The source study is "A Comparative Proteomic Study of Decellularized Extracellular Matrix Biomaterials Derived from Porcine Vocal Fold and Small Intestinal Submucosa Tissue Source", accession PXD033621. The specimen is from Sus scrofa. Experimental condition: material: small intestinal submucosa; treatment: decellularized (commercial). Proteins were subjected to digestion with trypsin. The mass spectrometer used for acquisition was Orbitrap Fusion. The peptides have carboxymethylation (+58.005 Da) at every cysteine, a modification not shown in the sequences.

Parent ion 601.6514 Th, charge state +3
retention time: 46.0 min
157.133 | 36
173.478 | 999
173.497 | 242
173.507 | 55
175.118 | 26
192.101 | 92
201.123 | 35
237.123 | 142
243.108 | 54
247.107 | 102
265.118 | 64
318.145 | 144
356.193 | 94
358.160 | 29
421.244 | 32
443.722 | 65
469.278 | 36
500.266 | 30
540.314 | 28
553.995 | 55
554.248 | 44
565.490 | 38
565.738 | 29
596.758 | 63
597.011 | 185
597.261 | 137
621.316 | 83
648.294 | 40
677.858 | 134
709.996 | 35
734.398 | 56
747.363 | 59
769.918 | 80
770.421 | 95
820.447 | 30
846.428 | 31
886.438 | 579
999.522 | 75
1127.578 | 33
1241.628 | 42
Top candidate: YTAILNQIP[Oxidation]SHSSSIR
Probability: 55%
Alternative assignments: YTAILNQIPSH[Oxidation]SSSIR (15%)
Identified fragments (top candidate):
157.133 | 36 "n/a"
173.478 | 999 "n/a"
173.497 | 242 "n/a"
173.507 | 55 "n/a"
175.118 | 26 "y1"
192.101 | 92 "n/a"
201.123 | 35 "n/a"
237.123 | 142 "a2"
243.108 | 54 "n/a"
247.107 | 102 "b2-H2O"
265.118 | 64 "b2"
318.145 | 144 "b3-H2O"
356.193 | 94 "internal-LNQ"
358.160 | 29 "n/a"
421.244 | 32 "n/a"
443.722 | 65 "y8++"
469.278 | 36 "internal-ILNQ"
500.266 | 30 "y9++"
540.314 | 28 "n/a"
553.995 | 55 "n/a"
554.248 | 44 "n/a"
565.490 | 38 "n/a"
565.738 | 29 "n/a"
596.758 | 63 "n/a"
597.011 | 185 "n/a"
597.261 | 137 "n/a"
621.316 | 83 "y11++"
648.294 | 40 "n/a"
677.858 | 134 "y12++"
709.996 | 35 "n/a"
734.398 | 56 "y13++"
747.363 | 59 "n/a"
769.918 | 80 "y14++"
770.421 | 95 "y14++ iso1"
820.447 | 30 "y15++"
846.428 | 31 "n/a"
886.438 | 579 "y8"
999.522 | 75 "y9"
1127.578 | 33 "y10"
1241.628 | 42 "y11"